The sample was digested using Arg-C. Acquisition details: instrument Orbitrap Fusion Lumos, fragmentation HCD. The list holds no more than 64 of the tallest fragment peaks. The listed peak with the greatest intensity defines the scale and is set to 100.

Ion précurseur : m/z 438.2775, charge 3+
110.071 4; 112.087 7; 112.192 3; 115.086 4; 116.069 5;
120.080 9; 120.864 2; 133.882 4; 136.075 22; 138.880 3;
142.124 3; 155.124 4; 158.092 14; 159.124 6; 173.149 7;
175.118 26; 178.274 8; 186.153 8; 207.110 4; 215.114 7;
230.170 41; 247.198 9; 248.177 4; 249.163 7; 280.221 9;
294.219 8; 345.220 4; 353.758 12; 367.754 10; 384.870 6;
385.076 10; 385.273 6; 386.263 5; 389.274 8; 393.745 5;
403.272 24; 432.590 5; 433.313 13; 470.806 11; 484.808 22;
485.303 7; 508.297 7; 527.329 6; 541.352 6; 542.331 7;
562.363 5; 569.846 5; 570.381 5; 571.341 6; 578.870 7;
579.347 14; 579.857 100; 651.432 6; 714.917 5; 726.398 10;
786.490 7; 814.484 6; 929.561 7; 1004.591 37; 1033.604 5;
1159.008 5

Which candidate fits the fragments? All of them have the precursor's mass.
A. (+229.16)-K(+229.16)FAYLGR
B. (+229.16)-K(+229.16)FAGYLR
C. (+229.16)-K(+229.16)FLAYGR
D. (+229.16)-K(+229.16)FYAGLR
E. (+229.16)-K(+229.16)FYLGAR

(+229.16)-K(+229.16)FAYLGR, listed as A.

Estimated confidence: 0.98
Labelled peaks: 112.087 (Imm-R-NH3), 120.080 (Imm-F), 136.075 (Imm-Y), 158.092 (y1-NH3), 175.118 (y1), 215.114 (y2-NH3), 230.170 (intact tag), 294.219 (b1^2+), 345.220 (y3), 367.754 (b2^2+), 403.272 (b3^2+), 484.808 (b4^2+), 508.297 (y4), 541.352 (b5^2+), 569.846 (b6^2+), 726.398 (y6)